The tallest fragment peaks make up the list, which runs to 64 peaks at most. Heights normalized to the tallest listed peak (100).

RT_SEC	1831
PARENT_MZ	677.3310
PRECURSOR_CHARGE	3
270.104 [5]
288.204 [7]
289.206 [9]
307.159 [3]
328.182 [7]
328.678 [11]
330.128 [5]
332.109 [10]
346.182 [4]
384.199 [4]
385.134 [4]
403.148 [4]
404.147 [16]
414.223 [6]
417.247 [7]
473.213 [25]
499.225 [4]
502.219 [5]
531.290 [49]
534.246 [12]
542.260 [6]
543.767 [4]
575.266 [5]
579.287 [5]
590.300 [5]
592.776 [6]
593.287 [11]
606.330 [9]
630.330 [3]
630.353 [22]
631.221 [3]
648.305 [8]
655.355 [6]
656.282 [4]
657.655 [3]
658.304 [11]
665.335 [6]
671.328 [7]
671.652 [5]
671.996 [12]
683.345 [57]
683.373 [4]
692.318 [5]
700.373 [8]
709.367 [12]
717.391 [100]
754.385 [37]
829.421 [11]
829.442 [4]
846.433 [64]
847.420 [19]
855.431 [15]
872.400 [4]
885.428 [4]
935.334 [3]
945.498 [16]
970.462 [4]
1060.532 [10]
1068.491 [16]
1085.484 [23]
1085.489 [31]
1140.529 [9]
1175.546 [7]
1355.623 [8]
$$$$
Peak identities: {"288.20": "y2", "417.25": "y3", "531.29": "y4", "630.35": "y5", "717.39": "y6", "846.43": "y7", "945.50": "y8", "1060.53": "y9", "1175.55": "y10", "473.21": "b4", "683.35": "b6", "754.39": "b7", "855.43": "b8", "970.46": "b9", "1085.48": "b10", "592.78": "b11^2", "700.37": "y6-NH3", "829.42": "y7-NH3", "579.29": "y10-H2O^2", "665.34": "b6-H2O", "534.25": "b10-H2O^2", "648.31": "b12-H2O^2", "692.32": "b13-NH3^2", "655.36": "a6", "671.33": "prec-H2O^3", "671.65": "prec-NH3^3", "330.13": "int DDV", "332.11": "int TDD", "403.15": "int ATDD"}
Top candidate: SDRNPIATDDVESVNEIR
Conf.: near certain
Mods: none
Precursor error: -0.0 ppm
Matched intensity: 67%
Bonds covered: 12 of 17
Protein: Glutamate synthase [NADPH] large chain (gltB, A0A0H3CDU5)
Protein positions: 862-879
Protein's organism: Caulobacter vibrioides

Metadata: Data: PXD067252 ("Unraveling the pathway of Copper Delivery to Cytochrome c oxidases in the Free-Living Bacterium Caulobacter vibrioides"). The material is from Caulobacter vibrioides NA1000. The sample: strain: NA1000; material: whole cells. Peptides were generated by digestion with trypsin. The experiment used timsTOF Pro as its mass spectrometer.